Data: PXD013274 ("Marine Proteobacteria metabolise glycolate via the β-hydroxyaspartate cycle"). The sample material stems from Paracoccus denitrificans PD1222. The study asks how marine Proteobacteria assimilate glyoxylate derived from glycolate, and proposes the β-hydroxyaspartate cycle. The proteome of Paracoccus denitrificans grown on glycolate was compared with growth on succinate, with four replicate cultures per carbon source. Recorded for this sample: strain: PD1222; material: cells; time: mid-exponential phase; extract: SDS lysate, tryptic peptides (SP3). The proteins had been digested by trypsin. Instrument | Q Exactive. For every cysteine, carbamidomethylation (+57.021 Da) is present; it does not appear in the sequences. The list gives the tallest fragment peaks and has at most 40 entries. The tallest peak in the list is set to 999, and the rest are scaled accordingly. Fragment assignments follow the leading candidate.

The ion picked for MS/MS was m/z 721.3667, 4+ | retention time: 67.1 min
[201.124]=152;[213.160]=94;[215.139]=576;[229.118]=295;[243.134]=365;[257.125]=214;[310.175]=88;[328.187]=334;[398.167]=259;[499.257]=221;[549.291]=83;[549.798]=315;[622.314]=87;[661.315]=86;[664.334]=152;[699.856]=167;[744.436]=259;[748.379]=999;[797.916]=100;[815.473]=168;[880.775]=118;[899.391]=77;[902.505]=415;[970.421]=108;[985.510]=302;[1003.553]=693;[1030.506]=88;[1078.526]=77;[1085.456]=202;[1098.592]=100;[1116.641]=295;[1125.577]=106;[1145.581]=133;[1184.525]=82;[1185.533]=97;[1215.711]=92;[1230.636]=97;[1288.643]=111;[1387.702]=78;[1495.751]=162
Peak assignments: 748.379 y14^2, 215.139 a2, 243.134 b2, 549.798 y9^2, 985.510 y8, 229.118 DI internal, 398.167 PAGGD internal, 499.257 y14^3, 699.856 y13^2, 1495.751 y14, 664.334 y12^2, 201.124 VT internal, 880.775 y24^3, 1288.643 b11, 1125.577 b10, 1098.592 y9, 797.916 y15^2, 1387.702 b12, 1078.526 y19^2
Peptide: LENGVTIHNFYVPAGGDIPDREQNVK (strong)
Mods: none | Share of listed intensity explained: 55% | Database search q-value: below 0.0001 | Species: Paracoccus denitrificans | Observed mass: 2881.438 Da | Order not shown by the fragments: L1-E2, N3-I7, H8-F10, G15-D17, P19-K26
Another precursor seems to contribute: AGQVDAAEDFFDR (2+, m/z 720.82): 257.125 b3, 899.391 y7, 970.421 y8, 1085.456 y9, 1184.525 y10